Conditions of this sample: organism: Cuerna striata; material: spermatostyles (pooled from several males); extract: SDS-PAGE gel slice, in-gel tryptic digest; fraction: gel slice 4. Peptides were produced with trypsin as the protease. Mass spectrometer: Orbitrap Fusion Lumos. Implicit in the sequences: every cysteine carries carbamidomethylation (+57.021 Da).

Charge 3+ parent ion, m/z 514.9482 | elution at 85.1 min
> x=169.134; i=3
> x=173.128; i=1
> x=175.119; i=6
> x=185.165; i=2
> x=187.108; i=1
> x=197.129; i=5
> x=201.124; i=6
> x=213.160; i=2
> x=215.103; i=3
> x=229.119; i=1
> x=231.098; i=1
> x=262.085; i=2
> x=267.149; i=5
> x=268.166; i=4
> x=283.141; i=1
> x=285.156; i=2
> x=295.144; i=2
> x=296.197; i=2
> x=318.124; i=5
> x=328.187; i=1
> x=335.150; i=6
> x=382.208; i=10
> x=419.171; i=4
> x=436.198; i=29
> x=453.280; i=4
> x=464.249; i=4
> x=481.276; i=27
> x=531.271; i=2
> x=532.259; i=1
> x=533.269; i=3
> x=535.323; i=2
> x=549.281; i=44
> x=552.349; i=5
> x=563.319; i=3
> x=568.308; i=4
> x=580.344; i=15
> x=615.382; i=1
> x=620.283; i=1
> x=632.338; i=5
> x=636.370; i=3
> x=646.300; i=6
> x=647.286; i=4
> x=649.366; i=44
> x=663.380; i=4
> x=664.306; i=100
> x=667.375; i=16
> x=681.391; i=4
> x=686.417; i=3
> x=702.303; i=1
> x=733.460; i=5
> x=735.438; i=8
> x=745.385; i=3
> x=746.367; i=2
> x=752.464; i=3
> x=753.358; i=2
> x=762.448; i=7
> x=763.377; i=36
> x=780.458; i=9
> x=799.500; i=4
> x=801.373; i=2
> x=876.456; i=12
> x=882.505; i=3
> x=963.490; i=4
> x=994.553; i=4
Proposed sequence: VPVANVSLVDLTCR (prob. 0.99)
Precursor error: -0.5 ppm; Matched intensity: 87%; Backbone bonds with an ion: 11 of 13; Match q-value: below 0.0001; Measured neutral mass: 1541.823 Da
Fragment assignments:
a2+ 169.134
int SL-CO 173.128
y1+ 175.119
int LV-CO 185.165
int VS 187.108
b2+ 197.129
int SL 201.124
int LV 213.160
int VD 215.103
int DL 229.119
int TC 262.085
int PVA 268.166
int VAN 285.156
b3+ 296.197
y2-NH3+ 318.124
int LVD 328.187
y2+ 335.150
int PVAN 382.208
y3-NH3+ 419.171
y3+ 436.198
a5+ 453.280
b5-NH3+ 464.249
b5+ 481.276
y4-H2O+ 531.271
y4-NH3+ 532.259
y4+ 549.281
a6+ 552.349
b6-NH3+ 563.319
int PVANVS 568.308
b6+ 580.344
y5-H2O+ 646.300
y5-NH3+ 647.286
b7-H2O+ 649.366
y5+ 664.306
b7+ 667.375
a8+ 752.464
b8-H2O+ 762.448
y6+ 763.377
b8+ 780.458
y7+ 876.456
y8+ 963.490
b10+ 994.553